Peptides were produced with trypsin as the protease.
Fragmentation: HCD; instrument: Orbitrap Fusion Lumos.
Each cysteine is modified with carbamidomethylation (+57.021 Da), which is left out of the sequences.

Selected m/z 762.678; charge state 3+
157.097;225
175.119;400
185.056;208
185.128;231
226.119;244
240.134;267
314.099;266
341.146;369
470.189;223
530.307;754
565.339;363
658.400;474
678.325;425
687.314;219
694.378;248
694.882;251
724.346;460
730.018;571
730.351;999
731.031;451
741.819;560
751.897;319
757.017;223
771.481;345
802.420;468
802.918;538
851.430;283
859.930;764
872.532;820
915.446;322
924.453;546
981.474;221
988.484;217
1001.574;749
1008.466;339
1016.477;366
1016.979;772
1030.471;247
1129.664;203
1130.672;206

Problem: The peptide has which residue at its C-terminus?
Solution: Arginine (R)

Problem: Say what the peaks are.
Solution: {"y1": 175.119, "y4": 530.307, "y5": 658.400, "y6": 771.481, "y7": 872.532, "y8": 1001.574, "y9": 1129.664, "y9++": 565.339, "y11++": 694.378, "y12++": 751.897, "y13++": 802.420, "y14++": 859.930, "y15++": 924.453, "b2": 157.097, "y15-H2O++": 915.446, "y17-H3PO4++": 1016.477, "b3-H3PO4": 226.119, "b4-H3PO4": 341.146, "b5-H3PO4": 470.189, "precursor-H3PO4+++": 730.018, "y11++ 13C": 694.882, "precursor-H3PO4+++ 13C": 730.351, "y13++ 13C": 802.918, "y17-H3PO4++ 13C": 1016.979, "y9 13C": 1130.672}

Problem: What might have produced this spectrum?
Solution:
#1 GVS[Phospho]DEDTDEEKETLKNQLR (confidence 0.99)

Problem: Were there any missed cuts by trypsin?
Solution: Cleavage was missed after K11 and K15, for a total of 2.

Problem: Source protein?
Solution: Rab GTPase-activating protein 1 (Rabgap1, A2AWA9), residues 985 to 1003.

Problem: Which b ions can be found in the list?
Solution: b2.